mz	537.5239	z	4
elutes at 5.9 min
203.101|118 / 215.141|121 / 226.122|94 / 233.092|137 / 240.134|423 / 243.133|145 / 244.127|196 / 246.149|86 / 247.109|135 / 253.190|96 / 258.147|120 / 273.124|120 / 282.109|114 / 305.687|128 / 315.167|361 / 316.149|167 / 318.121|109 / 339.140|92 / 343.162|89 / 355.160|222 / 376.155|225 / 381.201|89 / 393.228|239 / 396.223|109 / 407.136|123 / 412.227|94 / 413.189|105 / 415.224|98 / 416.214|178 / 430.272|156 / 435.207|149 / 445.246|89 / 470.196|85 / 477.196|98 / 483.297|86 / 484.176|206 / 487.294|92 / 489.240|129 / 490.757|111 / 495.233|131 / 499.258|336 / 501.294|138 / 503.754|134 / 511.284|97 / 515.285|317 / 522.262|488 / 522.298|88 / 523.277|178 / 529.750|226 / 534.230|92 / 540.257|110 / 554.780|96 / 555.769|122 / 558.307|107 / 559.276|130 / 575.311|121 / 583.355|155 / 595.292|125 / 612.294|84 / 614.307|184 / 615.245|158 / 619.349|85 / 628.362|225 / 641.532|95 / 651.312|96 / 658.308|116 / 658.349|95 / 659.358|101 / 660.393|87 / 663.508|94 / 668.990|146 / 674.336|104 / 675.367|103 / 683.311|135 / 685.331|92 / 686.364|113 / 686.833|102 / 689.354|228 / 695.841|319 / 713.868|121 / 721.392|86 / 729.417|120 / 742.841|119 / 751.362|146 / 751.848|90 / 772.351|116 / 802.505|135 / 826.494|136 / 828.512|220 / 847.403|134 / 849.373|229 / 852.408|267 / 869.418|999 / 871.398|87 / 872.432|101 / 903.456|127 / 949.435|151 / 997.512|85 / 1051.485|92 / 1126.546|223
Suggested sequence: VDKATLEYTEKPSYEFAR
Probability correct: 0.99
Bonds covered: 11 of 17
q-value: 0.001
Organism: Chaetomium globosum
Precursor neutral mass: 2146.066 Da
Peaks accounted for:
- b5²⁺, 258.15
- b6-H2O²⁺, 305.69
- internal DKA, 315.17
- y5²⁺, 343.16
- y3, 393.23
- b4-H2O, 396.22
- internal DKAT, 416.21
- y7²⁺, 435.21
- internal PSYE, 477.20
- y8²⁺, 499.26
- b5, 515.29
- y4, 522.26
- y9-H2O²⁺, 554.78
- y10²⁺, 614.31
- b6, 628.36
- y5, 685.33
- y11-H2O²⁺, 686.83
- y11²⁺, 695.84
- y12-H2O²⁺, 751.36
- y12-NH3²⁺, 751.85
- y6, 772.35
- y7, 869.42
- b8-NH3, 903.46
- y8, 997.51
- y9, 1126.55

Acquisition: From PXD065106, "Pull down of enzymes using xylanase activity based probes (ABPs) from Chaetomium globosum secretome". Taxon: Chaetomium globosum. Secretome reacted with probe 3-Bio or DMSO, acetone precipitated, captured on streptavidin magnetic beads, washed, trypsin digested on beads, EvoTip, timsTOF HT LC-MS/MS. Sample details: material: secretome; medium: Mandels medium with 10 g/L arabinoxylan; extract: streptavidin bead pull-down, tryptic digest. The digest was prepared with trypsin. Data were collected on timsTOF HT.